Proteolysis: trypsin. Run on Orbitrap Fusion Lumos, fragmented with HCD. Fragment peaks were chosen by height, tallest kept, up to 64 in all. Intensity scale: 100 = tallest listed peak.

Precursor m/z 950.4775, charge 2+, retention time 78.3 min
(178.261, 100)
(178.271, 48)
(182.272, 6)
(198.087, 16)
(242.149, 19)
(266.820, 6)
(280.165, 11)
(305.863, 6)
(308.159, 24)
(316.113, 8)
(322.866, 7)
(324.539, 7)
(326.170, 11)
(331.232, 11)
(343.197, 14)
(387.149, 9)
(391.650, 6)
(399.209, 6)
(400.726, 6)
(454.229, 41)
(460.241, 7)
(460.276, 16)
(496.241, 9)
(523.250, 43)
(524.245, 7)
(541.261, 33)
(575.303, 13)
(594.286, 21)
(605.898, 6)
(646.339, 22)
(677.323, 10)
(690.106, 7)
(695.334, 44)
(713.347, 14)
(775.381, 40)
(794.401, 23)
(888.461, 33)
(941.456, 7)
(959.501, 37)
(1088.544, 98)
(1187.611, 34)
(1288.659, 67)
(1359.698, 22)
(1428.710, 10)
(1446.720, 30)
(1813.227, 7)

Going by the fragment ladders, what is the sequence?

At charge 2+, a precursor m/z of 950.4775 gives a neutral mass of 1898.940 Da.

y series read C-terminus first; origin at water plus a proton (19.018):
y(n) 331.232: +312.214 = a mass that would fit R + R
y(n) 460.276: +129.044 = E
y(n) 575.303: +115.027 = D
y(n) 646.339: +71.036 = A
y(n) 775.381: +129.042 = E
y(n) 888.461: +113.080 = L/I
y(n) 959.501: +71.040 = A
y(n) 1088.544: +129.043 = E
y(n) 1187.611: +99.067 = V
y(n) 1288.659: +101.048 = T
y(n) 1359.698: +71.039 = A
y(n) 1446.720: +87.022 = S
From the end of the y ladder to the whole peptide (MH+): 453.23 = residues left unassigned

We read the b series from the N-terminus, starting from a proton (1.007):
b(n) 326.170: +325.163 = residues left unassigned
b(n) 454.229: +128.059 = Q
b(n) 541.261: +87.032 = S
b(n) 713.347: +172.086 = a gap (could be A + T, in either order)
b(n) 941.456: +228.109 = a gap (could be D + L/I, or E + V, or M + P, in either order)

Putting the steps together: <gap 325.163>QSATVEALEADE<gap 312.214>. This is not a full sequence. Mass does not tell L from I, so L stands for either.

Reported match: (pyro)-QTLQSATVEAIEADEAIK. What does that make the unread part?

Gap 325.163 -> (pyro)-QTL (325.164)
Gap 312.214 -> AIK (312.216)
Calculated mass 1898.947 Da; observed 1898.940 Da.

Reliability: confident
Interpreted peaks:
242.15 → LQ internal
308.16 → b3-H2O
316.11 → EAD internal
326.17 → b3
331.23 → y3
343.20 → TLQ internal
387.15 → ADEA internal
454.23 → b4
460.28 → y4
523.25 → b5-H2O
541.26 → b5
575.30 → y5
594.29 → b6-H2O
646.34 → y6
695.33 → b7-H2O
713.35 → b7
775.38 → y7
794.40 → b8-H2O
888.46 → y8
941.46 → b9
959.50 → y9
1088.54 → y10
1187.61 → y11
1288.66 → y12
1359.70 → y13
1428.71 → y14-H2O
1446.72 → y14